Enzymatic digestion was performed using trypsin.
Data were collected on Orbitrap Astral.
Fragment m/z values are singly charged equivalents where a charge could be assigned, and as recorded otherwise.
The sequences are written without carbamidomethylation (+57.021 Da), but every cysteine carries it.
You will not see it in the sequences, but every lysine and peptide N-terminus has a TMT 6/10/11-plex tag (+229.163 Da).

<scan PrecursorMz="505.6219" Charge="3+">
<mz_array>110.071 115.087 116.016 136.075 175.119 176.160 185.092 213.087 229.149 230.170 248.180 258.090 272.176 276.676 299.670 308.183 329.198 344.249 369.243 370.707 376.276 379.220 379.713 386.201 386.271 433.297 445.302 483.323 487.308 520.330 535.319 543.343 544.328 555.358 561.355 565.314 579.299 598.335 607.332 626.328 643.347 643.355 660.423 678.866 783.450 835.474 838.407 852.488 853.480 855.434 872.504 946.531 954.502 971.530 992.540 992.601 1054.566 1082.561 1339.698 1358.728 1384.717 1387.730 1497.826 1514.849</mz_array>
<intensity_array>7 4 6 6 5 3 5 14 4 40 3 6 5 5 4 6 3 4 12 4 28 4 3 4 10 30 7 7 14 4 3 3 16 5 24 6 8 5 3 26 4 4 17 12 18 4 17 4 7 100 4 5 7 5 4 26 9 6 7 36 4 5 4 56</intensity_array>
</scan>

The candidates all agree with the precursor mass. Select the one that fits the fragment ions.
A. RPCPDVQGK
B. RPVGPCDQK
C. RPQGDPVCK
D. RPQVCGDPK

(A)
Matched b and y ions stand at 12 for A, 3 for B, 3 for C and 3 for D.

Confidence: 99%
Fragment ions:
y_1 376.28
y_2 433.30
y_3 561.36
y_4 660.42
y_6 872.50
b_1 386.27
b_2 483.32
b_3 643.36
b_4 2+ 370.71
b_5 855.43
b_6 954.50
b_7 1082.56
y_3-H2O 543.34
y_3-NH3 544.33
y_5-H2O 2+ 379.22
y_5-NH3 2+ 379.71
b_3-NH3 626.33
b_5-NH3 838.41
a_7 1054.57
precursor 1514.85
int(PD-CO) 185.09
int(PD) 213.09
int(PC) 258.09
intact tag 230.17